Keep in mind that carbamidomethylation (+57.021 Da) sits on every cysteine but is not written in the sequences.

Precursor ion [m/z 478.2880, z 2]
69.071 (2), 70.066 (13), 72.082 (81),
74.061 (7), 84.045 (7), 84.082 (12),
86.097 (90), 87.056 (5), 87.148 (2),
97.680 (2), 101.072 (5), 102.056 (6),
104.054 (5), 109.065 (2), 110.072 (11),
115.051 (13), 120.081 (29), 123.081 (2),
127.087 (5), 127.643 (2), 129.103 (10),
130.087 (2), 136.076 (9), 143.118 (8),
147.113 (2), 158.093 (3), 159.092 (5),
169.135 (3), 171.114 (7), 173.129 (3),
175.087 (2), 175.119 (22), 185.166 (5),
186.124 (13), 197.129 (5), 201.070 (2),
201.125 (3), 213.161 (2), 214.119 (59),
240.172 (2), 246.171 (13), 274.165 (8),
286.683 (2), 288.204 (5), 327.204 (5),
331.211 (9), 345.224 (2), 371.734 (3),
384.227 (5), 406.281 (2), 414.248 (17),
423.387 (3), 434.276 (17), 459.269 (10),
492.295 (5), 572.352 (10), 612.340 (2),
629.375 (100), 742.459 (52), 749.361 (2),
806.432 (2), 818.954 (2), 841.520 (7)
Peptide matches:
1. (+43.01)-AVLGLQGVR 0.85
Modified residues: carbamylation on the N-terminus | Calculated mass: 954.5611 Da | Mass error: +0.4 ppm
Peak labels:
69.071 (2) ?, 70.066 (13) ?, 72.082 (81) imm. V,
74.061 (7) ?, 84.045 (7) imm. Q-NH3, 84.082 (12) ?,
86.097 (90) imm. L/I, 87.056 (5) a1+, 87.148 (2) ?,
97.680 (2) ?, 101.072 (5) imm. Q, 102.056 (6) ?,
104.054 (5) ?, 109.065 (2) ?, 110.072 (11) ?,
115.051 (13) b1+, 120.081 (29) ?, 123.081 (2) ?,
127.087 (5) ?, 127.643 (2) ?, 129.103 (10) ?,
130.087 (2) ?, 136.076 (9) ?, 143.118 (8) int LG-CO,
147.113 (2) ?, 158.093 (3) y1-NH3+, 159.092 (5) ?,
169.135 (3) ?, 171.114 (7) int LG, 173.129 (3) ?,
175.087 (2) ?, 175.119 (22) y1+, 185.166 (5) int VL-CO,
186.124 (13) a2+, 197.129 (5) ?, 201.070 (2) ?,
201.125 (3) ?, 213.161 (2) int VL, 214.119 (59) b2+,
240.172 (2) ?, 246.171 (13) ?, 274.165 (8) ?,
286.683 (2) y5++, 288.204 (5) ?, 327.204 (5) b3+,
331.211 (9) y3+, 345.224 (2) ?, 371.734 (3) y7++,
384.227 (5) b4+, 406.281 (2) ?, 414.248 (17) ?,
423.387 (3) ?, 434.276 (17) ?, 459.269 (10) y4+,
492.295 (5) ?, 572.352 (10) y5+, 612.340 (2) ?,
629.375 (100) y6+, 742.459 (52) y7+, 749.361 (2) ?,
806.432 (2) ?, 818.954 (2) ?, 841.520 (7) y8+

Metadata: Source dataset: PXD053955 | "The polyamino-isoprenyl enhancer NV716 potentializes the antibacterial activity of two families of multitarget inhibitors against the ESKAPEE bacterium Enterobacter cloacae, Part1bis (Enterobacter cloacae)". The specimen is from Enterobacter cloacae. Recorded for this sample: strain: ATCC 23355; material: cell lysate; extract: streptavidin enrichment of click-labelled proteins. Peptides were generated by digestion with trypsin. Acquisition was done on Q Exactive Plus. These are deconvoluted peaks, so an ion of higher charge, the precursor included, can appear at its 1+ m/z.